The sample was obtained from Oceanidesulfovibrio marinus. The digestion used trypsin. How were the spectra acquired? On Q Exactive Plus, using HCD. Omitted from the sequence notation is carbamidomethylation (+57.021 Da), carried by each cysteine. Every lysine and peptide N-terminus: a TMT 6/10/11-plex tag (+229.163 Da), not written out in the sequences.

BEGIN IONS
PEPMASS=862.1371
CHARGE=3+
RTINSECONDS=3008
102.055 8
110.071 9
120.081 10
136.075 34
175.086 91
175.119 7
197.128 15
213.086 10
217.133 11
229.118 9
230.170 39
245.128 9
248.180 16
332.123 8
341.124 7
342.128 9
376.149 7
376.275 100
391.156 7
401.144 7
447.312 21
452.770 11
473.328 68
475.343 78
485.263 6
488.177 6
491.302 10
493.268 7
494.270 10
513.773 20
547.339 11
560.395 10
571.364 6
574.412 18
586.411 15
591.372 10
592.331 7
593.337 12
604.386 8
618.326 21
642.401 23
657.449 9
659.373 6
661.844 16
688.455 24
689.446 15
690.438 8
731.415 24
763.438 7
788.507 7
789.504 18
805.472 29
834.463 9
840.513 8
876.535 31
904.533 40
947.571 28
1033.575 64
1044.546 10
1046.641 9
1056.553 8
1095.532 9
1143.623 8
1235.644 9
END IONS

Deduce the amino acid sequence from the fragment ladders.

The precursor at m/z 862.1371 with charge 3+ has a neutral mass of 2583.389 Da.

The y-ion series, read from the C-terminus, with a start of 19.018 (water plus a proton):
y1 376.275: +357.257 = K(+229.16)
y2 475.343: +99.068 = V
y3 574.412: +99.069 = V
y4 688.455: +114.043 = N
y5 789.504: +101.049 = T
y6 876.535: +87.031 = S
y7 947.571: +71.036 = A
y8 1046.641: +99.070 = V
MH+ minus the last y ion: 1537.76 = residues not identified by this step

b ions in order from the N-terminus, measured from a proton (1.007):
b ion 571.364: +570.357 = residues not identified by this step
b ion 642.401: +71.037 = A
b ion 805.472: +163.071 = Y
b ion 904.533: +99.061 = V
b ion 1033.575: +129.042 = E
b ion 1235.644: +202.069 = perhaps A + M, or D + S (order unknown)

b 1235.644 plus y 1046.641 differs from the neutral mass plus two protons by 303.12 = perhaps M(+15.99) + R (order unknown)

Putting the steps together: <gap 570.357>AYVE<gap 202.069><gap 303.12>VASTNVVK. This is not a full sequence.

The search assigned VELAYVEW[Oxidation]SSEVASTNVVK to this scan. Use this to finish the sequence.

[TMT6plex]-VEL weighs 570.358, for the gap of 570.357.
W[Oxidation] weighs 202.074, for the gap of 202.069.
SSE weighs 303.107, for the gap of 303.12.
The whole peptide comes to 2583.384 Da, against 2583.389 measured.

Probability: 90%
Peaks accounted for: 376.275 is y1, 475.343 is y2, 574.412 is y3, 688.455 is y4, 789.504 is y5, 876.535 is y6, 947.571 is y7, 1046.641 is y8, 571.364 is b3, 642.401 is b4, 805.472 is b5, 904.533 is b6, 1033.575 is b7, 1235.644 is b8, 229.118 is int. VE, 332.123 is int. EW[Oxidation], 102.055 is Imm-E, 136.075 is Imm-Y, 230.170 is tag ion